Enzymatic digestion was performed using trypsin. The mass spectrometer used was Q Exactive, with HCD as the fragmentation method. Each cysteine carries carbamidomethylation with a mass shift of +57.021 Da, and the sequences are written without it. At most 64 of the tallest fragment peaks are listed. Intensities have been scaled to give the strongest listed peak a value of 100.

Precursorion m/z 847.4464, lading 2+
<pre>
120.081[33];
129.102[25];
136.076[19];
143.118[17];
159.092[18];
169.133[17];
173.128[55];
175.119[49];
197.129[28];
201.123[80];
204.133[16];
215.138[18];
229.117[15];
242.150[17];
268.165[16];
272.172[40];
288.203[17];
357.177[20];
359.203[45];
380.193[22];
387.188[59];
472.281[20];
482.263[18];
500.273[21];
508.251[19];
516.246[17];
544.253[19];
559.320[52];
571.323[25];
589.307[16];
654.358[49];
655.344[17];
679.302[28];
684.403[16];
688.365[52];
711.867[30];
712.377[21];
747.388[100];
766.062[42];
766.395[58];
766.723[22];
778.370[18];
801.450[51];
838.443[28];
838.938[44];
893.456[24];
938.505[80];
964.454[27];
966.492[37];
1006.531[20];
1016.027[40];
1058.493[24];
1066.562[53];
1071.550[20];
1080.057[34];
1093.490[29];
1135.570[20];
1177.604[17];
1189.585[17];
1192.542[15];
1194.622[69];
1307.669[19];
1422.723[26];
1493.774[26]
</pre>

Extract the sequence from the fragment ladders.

Neutral mass 1692.878 Da (precursor m/z 847.4464, 2+).

Reading the y ions from the C-terminus, with water plus a proton (19.018) as the start:
y1 175.119: +156.101 = R
y2 272.172: +97.053 = P
y3 359.203: +87.031 = S
y5 559.320: +200.117 = a gap, perhaps L/I + S, or T + V
y6 688.365: +129.045 = E
y7 801.450: +113.085 = L/I
y8 938.505: +137.055 = H
y9 1066.562: +128.057 = Q
y10 1194.622: +128.060 = Q
y 1493.774: +299.152 = a gap, perhaps L/I + W
Gap from the last y ion to MH+: 200.11 = a gap, perhaps L/I + S, or T + V

The b series is read from the N-terminus and starts from a proton (1.007):
b2 201.123: +200.116 = a gap, perhaps L/I + S, or T + V
b 387.188: +186.065 = a gap, perhaps W, or A + D, or E + G
b 500.273: +113.085 = L/I
b 893.456: +393.183 = an unread stretch
b 1006.531: +113.075 = L/I
b 1135.570: +129.039 = E
b 1422.723: +287.153 = a gap, perhaps M + R
The last b ion falls 253.15 short of MH+ minus water, which corresponds to a gap, perhaps P + R

Together the steps give {200.116}{186.065}LQQHLE{200.117}SPR, with each open stretch written as its mass. L is written for L/I.

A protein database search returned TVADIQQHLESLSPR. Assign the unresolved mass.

- TV: calculated 200.116, observed 200.116
- AD: calculated 186.064, observed 186.065
- SL: calculated 200.116, observed 200.117
Its calculated mass is 1692.879 Da, and the precursor gives 1692.878.

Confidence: 99%
Ions assigned: 175.119: y1, 272.172: y2, 359.203: y3, 559.320: y5, 688.365: y6, 801.450: y7, 938.505: y8, 1066.562: y9, 1194.622: y10, 654.358: y11 2+, 1493.774: y13, 747.388: y13 2+, 201.123: b2, 387.188: b4, 500.273: b5, 893.456: b8, 1006.531: b9, 1135.570: b10, 1422.723: b13, 711.867: b13 2+, 1177.604: y10-NH3, 589.307: y10-NH3 2+, 482.263: b5-H2O, 173.128: a2, 838.443: parent-H2O 2+, 838.938: parent-NH3 2+, 229.117: int(DI), 242.150: int(IQ), 357.177: int(DIQ), 380.193: int(HLE), 508.251: int(QHLE)